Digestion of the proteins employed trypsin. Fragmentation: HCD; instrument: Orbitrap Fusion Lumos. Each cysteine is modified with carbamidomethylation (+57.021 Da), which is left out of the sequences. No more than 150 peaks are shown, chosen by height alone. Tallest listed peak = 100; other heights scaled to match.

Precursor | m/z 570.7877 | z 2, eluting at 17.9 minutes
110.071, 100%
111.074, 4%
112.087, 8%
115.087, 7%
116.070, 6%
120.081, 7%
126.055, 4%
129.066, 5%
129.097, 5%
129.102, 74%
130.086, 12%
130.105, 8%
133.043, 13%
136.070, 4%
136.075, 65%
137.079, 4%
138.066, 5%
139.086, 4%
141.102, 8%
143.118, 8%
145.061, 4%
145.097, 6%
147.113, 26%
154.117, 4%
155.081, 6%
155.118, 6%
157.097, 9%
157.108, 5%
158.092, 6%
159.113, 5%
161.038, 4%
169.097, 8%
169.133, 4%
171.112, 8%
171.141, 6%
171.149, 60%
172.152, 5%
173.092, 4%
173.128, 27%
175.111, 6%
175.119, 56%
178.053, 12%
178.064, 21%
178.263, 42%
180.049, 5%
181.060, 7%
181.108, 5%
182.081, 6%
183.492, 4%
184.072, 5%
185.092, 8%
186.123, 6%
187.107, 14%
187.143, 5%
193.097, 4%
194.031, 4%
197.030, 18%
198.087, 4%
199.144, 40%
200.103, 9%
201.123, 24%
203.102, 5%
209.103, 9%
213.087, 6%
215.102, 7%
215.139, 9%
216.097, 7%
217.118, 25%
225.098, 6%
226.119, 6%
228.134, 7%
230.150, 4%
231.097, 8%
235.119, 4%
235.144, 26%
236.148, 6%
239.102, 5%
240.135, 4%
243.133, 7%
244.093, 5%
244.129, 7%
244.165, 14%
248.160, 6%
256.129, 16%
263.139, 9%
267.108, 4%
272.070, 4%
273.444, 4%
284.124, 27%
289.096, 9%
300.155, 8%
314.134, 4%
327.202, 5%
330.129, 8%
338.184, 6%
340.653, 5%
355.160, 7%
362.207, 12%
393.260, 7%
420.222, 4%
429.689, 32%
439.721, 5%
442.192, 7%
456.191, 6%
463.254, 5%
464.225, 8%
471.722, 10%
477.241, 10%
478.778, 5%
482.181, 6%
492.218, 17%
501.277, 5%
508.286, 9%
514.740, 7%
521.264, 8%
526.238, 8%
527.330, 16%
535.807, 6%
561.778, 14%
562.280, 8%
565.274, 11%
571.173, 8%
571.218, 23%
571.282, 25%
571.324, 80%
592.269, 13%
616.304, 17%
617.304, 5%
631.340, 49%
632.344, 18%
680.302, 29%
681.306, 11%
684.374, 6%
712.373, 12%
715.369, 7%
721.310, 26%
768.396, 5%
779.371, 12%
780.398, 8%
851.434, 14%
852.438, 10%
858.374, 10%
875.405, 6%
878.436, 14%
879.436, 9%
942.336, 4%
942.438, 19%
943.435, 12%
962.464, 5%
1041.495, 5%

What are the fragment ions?
175.119 y1, 565.274 y4, 680.302 y5, 340.653 y5++, 779.371 y6, 942.438 y7, 471.722 y7++, 1041.495 y8, 199.144 b2, 362.207 b3, 851.434 b7, 157.108 y1-H2O, 158.092 y1-NH3, 501.277 y4-CH4SO, 616.304 y5-CH4SO, 715.369 y6-CH4SO, 878.436 y7-CH4SO, 439.721 y7-CH4SO++, 171.149 a2, 561.778 parent-H2O++, 112.087 Imm-R-NH3, 136.075 Imm-Y, 137.079 Imm-Y 13C, 172.152 a2 13C, 562.280 parent-H2O++ 13C, 617.304 y5-CH4SO 13C, 681.306 y5 13C, 852.438 b7 13C, 879.436 y7-CH4SO 13C, 943.435 y7 13C

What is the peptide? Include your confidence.
VVYVN[Deamidated]KM[Oxidation]DR
Confidence: confident

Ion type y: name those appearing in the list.
y1, y4, y5, y6, y7 and y8.

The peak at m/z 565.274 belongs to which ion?
That's y4 at m/z 565.274, in other words the last 4 residues (KMDR), charge 1+.